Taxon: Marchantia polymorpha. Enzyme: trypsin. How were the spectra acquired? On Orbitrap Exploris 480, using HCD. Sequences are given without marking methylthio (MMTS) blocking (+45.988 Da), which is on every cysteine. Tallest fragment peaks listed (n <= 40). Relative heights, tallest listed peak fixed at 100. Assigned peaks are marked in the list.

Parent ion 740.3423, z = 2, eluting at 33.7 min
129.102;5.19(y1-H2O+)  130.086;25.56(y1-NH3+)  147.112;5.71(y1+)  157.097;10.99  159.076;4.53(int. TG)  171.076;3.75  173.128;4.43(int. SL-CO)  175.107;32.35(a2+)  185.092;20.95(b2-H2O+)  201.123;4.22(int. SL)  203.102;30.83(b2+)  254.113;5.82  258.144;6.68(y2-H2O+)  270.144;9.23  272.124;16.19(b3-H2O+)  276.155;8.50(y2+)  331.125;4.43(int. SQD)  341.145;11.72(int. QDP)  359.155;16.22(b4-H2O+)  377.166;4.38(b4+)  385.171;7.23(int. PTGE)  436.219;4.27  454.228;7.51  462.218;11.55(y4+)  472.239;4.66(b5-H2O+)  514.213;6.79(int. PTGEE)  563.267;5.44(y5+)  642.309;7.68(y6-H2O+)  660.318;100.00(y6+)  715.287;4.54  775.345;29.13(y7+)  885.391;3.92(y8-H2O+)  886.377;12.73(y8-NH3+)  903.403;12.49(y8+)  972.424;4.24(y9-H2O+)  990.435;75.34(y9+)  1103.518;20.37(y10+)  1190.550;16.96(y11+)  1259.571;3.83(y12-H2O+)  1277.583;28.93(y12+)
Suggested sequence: TTSSLSQDPTGEEK
Estimated confidence: 0.99
Modifications: none | Molecular formula: C59H98N16O28 | Calculated mass: 1478.6736 Da | Mass error: -2.4 ppm | Share of listed intensity explained: 92% | Bond coverage: 11 of 13 | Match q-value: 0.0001 | Measured neutral mass: 1478.670 Da | Stretches of unproven order: G11-E12